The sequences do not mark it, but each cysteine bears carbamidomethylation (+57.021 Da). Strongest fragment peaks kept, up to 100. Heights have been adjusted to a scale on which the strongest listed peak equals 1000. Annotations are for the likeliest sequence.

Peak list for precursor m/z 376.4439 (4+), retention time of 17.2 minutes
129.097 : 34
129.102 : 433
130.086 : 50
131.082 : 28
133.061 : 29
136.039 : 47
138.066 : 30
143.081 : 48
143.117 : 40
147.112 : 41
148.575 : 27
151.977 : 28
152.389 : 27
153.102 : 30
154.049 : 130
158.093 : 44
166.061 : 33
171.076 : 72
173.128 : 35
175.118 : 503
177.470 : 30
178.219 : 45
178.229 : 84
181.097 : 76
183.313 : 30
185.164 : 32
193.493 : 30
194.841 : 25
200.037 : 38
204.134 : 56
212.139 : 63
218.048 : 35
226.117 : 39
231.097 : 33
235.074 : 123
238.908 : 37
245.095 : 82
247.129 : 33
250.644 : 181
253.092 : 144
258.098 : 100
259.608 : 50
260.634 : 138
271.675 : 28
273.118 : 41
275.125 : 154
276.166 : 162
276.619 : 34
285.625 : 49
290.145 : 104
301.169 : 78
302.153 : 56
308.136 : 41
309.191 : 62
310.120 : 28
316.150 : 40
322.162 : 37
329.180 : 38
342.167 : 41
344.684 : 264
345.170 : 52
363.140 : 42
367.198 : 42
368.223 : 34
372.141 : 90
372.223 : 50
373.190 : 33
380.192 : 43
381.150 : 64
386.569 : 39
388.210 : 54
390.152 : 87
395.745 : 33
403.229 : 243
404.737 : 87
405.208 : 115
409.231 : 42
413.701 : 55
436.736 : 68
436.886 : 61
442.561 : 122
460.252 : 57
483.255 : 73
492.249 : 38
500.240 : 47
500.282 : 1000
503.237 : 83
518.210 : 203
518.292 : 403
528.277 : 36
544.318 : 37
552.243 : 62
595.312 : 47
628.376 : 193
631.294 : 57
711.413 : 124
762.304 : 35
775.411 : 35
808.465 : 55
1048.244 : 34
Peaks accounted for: y1 +R at 175.12; y2 +D at 290.15; y3 +L at 403.23; y4 +P at 500.28; y4^2 at 250.64; y5 +K at 628.38; y6 +M(ox) at 775.41; y7^2 +P at 436.74; b3 +IHH at 388.21; b4 +D at 503.24; b5 +Q at 631.29; b5^2 at 316.15; b10^3 at 405.21; y1-NH3 at 158.09; y2-NH3 at 273.12; y4-NH3 at 483.26; y6-CH4SO at 711.41; y7-CH4SO at 808.47; y7-CH4SO^2 at 404.74; y8-NH3^2 at 492.25; internal PM(ox)K at 373.19; internal HDQ at 381.15; internal HHD at 390.15; internal HHDQ at 518.21
Ranked matches:
#1 IHHDQPM(ox)KPLDR (99%)
Mods: oxidation on M7
Calculated monoisotopic mass: 1501.7460 Da
Error: +0.3 ppm
Matched intensity: 41%
Cleavages seen: 9 of 11
Protein match: UDP-glucuronosyltransferase 2B15 (UGT2B15, P54855)
Residues: 449-460
Protein's organism: Homo sapiens
Observed mass: 1501.746 Da

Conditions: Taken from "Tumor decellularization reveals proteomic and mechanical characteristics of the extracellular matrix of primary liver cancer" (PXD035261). Derived from Homo sapiens. Digestion of the proteins employed trypsin. Mass spectrometer Orbitrap Fusion Lumos, fragmentation HCD.